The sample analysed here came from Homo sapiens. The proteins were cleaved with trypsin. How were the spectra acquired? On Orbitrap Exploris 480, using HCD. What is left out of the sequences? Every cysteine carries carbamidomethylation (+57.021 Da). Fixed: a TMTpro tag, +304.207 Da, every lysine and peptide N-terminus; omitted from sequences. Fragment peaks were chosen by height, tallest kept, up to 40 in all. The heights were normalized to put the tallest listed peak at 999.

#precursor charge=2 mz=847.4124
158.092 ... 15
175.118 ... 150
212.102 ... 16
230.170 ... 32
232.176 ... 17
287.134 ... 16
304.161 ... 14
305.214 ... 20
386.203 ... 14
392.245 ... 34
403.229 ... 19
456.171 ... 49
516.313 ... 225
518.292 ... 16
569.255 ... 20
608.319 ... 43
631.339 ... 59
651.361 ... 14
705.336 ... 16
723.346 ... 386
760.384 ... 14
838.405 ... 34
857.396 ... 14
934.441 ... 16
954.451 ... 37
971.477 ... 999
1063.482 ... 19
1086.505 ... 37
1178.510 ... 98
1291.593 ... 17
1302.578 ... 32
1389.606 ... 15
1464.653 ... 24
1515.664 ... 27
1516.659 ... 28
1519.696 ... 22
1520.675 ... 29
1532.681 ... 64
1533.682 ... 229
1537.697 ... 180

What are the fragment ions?
y1 +R	175.12
y2 +E	304.16
y3 +V	403.23
y4 +I	516.31
y5 +D	631.34
y6 +E	760.38
y8 +PN	971.48
y9 +D	1086.51
y11 +SE	1302.58
b1 +S	392.25
b3 +SE	608.32
b4 +D	723.35
b6 +PN	934.44
b7 +E	1063.48
b8 +D	1178.51
b9 +I	1291.59
b11 +VE	1519.70
y1-NH3	158.09
y2-NH3	287.13
y3-NH3	386.20
y7-NH3	857.40
y8-NH3	954.45
b4-H2O	705.34
p-H2O^2+	838.41
int. PN	212.10
int. EDPN	456.17
int. PNEDI	569.26
whole tag	305.21

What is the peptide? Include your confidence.
SSEDPNEDIVER (99%)

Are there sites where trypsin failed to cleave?
There are none.

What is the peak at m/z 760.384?
m/z 760.384, ion y6, the last 6 residues (EDIVER), charge 1+.